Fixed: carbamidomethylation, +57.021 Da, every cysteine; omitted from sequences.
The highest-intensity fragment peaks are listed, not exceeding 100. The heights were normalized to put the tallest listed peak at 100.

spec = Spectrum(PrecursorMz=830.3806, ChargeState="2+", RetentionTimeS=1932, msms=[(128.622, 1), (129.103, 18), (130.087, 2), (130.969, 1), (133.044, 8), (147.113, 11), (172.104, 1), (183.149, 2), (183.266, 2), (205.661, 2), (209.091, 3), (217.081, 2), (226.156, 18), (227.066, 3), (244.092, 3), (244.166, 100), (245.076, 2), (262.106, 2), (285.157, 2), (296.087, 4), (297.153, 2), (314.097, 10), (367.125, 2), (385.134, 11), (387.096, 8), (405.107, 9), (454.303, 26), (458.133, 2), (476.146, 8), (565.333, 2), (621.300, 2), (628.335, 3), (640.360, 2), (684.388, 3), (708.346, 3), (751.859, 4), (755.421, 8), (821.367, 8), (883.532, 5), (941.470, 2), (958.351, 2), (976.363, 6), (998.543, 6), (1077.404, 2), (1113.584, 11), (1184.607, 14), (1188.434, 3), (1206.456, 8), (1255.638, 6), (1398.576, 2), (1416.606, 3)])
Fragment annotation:
  147.113 y1
  244.166 y2
  454.303 y4
  684.388 y6
  755.421 y7
  883.532 y8
  998.543 y9
  1113.584 y10
  1184.607 y11
  1255.638 y12
  628.335 y12 2+
  708.346 y13 2+
  751.859 y14 2+
  476.146 b4
  976.363 b9
  1206.456 b11
  1416.606 b13
  129.103 y1-H2O
  130.087 y1-NH3
  226.156 y2-H2O
  565.333 y5-H2O
  958.351 b9-H2O
  1398.576 b13-H2O
  821.367 p-H2O 2+
  133.044 Imm-C(cam)
Shortlist:
* [Carbamyl]-NSCAADDKATEPLPK (0.85)
* none of these (0.15)
Mods: carbamylation on the N-terminus | Chemical formula: C67H110N20O27S | Matched intensity: 77% | Cleavages seen: 12 of 14 | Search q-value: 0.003 | Protein match: Glycine amidinotransferase, mitochondrial (GATM, P50440) | Location: 48-62 | Taxon: Homo sapiens | Observed mass: 1658.747 Da | Order taken from the database: T10-E11, P12-L13

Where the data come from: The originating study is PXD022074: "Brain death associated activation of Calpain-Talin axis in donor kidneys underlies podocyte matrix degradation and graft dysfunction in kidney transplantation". Species: Homo sapiens. Proteolysis: trypsin. What were the spectra measured on? Q Exactive HF.